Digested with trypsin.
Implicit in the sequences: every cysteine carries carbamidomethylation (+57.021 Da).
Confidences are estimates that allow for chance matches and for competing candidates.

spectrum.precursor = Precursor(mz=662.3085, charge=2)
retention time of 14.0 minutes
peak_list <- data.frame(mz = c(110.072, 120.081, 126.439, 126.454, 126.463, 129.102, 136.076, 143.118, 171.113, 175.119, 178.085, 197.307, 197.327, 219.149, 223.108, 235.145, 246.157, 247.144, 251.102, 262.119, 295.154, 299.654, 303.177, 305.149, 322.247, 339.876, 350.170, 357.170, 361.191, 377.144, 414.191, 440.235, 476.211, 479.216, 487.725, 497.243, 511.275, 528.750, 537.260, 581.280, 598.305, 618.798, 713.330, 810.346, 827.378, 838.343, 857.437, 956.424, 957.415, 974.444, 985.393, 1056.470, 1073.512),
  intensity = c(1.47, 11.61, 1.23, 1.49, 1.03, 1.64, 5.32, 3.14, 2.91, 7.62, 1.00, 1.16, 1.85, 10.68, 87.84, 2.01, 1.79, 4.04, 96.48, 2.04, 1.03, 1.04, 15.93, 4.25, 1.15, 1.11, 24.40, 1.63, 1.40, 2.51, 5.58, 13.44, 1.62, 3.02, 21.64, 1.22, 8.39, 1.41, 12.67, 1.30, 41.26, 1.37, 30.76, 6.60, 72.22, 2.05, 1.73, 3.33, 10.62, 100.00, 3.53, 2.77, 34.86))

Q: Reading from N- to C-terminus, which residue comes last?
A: R, that is, arginine.

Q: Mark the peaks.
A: y1 +R at 175.12, y2 +A at 246.16, y3 +G at 303.18, y4 +H at 440.24, y5 +A at 511.28, y6 +S at 598.31, y6^2+ at 299.65, y7 +D at 713.33, y7^2+ at 357.17, y8 +N at 827.38, y8^2+ at 414.19, y9 +F at 974.44, y9^2+ at 487.73, y10 +V at 1073.51, y10^2+ at 537.26, y11^2+ +Y at 618.80, b2 +SY at 251.10, b3 +V at 350.17, b4 +F at 497.24, y6-NH3 at 581.28, y8-NH3 at 810.35, y9-H2O at 956.42, y9-NH3 at 957.42, y9-NH3^2+ at 479.22, y10-NH3^2+ at 528.75, a2 at 223.11, int VF-CO at 219.15, int VF at 247.14, int FN at 262.12, int FND at 377.14, int VFND at 476.21, immonium H at 110.07, immonium F at 120.08, immonium Y at 136.08

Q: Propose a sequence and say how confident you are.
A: SYVFNDSAHGAR
Estimated confidence: almost certain